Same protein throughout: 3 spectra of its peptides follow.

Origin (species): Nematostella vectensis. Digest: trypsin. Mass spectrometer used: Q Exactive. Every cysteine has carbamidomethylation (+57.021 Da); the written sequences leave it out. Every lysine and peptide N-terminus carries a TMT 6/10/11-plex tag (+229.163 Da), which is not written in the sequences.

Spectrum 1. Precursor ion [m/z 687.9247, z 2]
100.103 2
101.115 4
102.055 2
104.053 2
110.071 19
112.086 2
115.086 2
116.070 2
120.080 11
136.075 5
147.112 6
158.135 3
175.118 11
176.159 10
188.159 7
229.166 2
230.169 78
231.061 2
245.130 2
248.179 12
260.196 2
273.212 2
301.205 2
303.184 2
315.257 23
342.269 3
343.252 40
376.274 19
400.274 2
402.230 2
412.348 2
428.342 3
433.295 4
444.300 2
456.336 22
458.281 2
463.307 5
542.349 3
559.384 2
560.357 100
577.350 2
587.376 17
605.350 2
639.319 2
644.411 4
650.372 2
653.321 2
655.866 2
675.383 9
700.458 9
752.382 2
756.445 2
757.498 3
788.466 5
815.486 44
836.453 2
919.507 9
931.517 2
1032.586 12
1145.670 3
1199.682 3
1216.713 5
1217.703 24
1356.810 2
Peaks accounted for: 376.274 y1 | 463.307 y2 | 560.357 y3 | 675.383 y4 | 788.466 y5 | 919.507 y6 | 1032.586 y7 | 343.252 b1 | 456.336 b2 | 587.376 b3 | 700.458 b4 | 815.486 b5 | 542.349 y3-H2O | 315.257 a1 | 428.342 a2 | 559.384 a3 | 245.130 int(LM) | 104.053 imm M | 230.169 tag ion
Match: ILMLDPSK
Probability correct: 99%
Other candidates: none in contention

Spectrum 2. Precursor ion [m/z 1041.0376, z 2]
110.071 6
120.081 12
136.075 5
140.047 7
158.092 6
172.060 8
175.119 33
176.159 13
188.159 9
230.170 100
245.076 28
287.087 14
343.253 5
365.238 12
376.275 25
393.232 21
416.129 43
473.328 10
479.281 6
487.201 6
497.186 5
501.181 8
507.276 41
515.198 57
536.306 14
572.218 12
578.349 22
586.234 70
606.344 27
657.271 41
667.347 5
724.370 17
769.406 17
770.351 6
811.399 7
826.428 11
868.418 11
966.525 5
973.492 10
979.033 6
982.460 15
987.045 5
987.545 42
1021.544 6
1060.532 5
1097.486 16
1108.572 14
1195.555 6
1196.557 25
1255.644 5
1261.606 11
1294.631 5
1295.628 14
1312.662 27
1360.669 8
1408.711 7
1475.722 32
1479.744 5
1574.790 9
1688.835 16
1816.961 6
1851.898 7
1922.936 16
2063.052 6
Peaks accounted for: 175.119 y1 | 1021.544 y10 | 1108.572 y11 | 1255.644 y12 | 1312.662 y13 | 1475.722 y14 | 1574.790 y15 | 1688.835 y16 | 393.232 b1 | 507.276 b2 | 606.344 b3 | 769.406 b4 | 826.428 b5 | 973.492 b6 | 1060.532 b7 | 1261.606 b10 | 1360.669 b11 | 158.092 y1-NH3 | 1295.628 y13-NH3 | 365.238 a1 | 479.281 a2 | 578.349 a3 | 120.081 imm F | 136.075 imm Y | 230.170 tag ion
Match: YNVYGFSGSGVFSNVVR
Probability correct: 99%
Other candidates: none in contention

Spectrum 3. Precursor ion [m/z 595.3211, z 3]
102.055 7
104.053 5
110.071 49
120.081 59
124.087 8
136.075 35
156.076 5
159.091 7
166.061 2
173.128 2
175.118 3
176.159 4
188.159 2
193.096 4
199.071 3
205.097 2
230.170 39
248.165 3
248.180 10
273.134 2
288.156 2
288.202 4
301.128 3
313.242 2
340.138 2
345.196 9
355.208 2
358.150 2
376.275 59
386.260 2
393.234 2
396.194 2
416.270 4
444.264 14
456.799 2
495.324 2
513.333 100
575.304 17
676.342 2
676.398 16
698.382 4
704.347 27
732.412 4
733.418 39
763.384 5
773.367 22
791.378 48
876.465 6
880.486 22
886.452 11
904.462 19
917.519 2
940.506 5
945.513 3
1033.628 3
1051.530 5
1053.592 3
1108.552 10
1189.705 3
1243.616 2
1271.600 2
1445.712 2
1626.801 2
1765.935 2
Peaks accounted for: 376.275 y1 | 513.333 y2 | 676.398 y3 | 733.418 y4 | 880.486 y5 | 345.196 b1 | 444.264 b2 | 575.304 b3 | 704.347 b4 | 791.378 b5 | 904.462 b6 | 1051.530 b7 | 1108.552 b8 | 495.324 y2-H2O | 773.367 b5-H2O | 886.452 b6-H2O | 416.270 a2 | 763.384 a5 | 876.465 a6 | 205.097 int(FG) | 273.134 int(YH-CO) | 301.128 int(YH) | 358.150 int(GYH) | 102.055 imm E | 104.053 imm M | 110.071 imm H | 120.081 imm F | 136.075 imm Y | 230.170 tag ion
Match: DVMESLFGYHK
Probability correct: 99%
Other candidates: none in contention

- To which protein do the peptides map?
  Serine/threonine-protein kinase PRP4 homolog (NEMVEDRAFT_v1g86706, A7RMP9).

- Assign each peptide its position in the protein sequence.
  YNVYGFSGSGVFSNVVR (182-198), DVMESLFGYHK (449-459), ILMLDPSK (478-485).

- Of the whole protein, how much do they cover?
  The peptides cover 36 of the 502 residues, i.e. 7%.